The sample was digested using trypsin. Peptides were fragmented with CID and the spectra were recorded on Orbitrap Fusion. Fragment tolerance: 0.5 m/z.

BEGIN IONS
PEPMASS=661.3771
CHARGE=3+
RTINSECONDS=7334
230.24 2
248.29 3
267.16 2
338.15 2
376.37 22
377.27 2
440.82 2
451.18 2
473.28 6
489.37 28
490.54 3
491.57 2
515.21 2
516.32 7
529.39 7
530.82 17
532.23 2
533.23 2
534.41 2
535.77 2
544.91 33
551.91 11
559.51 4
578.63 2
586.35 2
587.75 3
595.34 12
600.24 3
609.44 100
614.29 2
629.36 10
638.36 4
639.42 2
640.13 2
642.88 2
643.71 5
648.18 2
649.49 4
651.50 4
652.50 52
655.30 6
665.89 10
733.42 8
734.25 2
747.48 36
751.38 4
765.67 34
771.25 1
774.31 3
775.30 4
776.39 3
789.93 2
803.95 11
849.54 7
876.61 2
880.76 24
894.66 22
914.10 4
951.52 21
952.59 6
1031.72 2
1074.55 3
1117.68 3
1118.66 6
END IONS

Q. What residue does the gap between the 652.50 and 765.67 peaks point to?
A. The distance between the peaks is 113.17, which fits the residue mass of leucine or isoleucine (L/I), 113.08.

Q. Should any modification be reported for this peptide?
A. Yes. Modification entry: a TMT 6/10/11-plex tag on the N-terminus and a TMT 6/10/11-plex tag on K12.

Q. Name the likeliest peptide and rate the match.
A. (tmt)-NFFLEAHELYLK(tmt)
Assignment confidence: high, 99%

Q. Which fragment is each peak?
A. y1 at 376.37, y1 M+1 at 377.27, b2-H2O at 473.28, y2 at 489.37, y2 M+1 at 490.54, y6²⁺ at 516.32, b7²⁺ at 544.91, y7²⁺ at 551.91, b8²⁺ at 609.44, b3 at 638.36, y3 at 652.50, b9²⁺ at 665.89, b4-H2O at 733.42, b4-H2O M+1 at 734.25, b10²⁺ at 747.48, b4 at 751.38, y4 at 765.67, b11²⁺ at 803.95, y5-H2O at 876.61, b5 at 880.76, y5 at 894.66, b6 at 951.52, b6 M+1 at 952.59, y6 at 1031.72

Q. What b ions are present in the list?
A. b3, b4, b5, b6, b7, b8, b9, b10 and b11.

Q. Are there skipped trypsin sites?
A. It has none.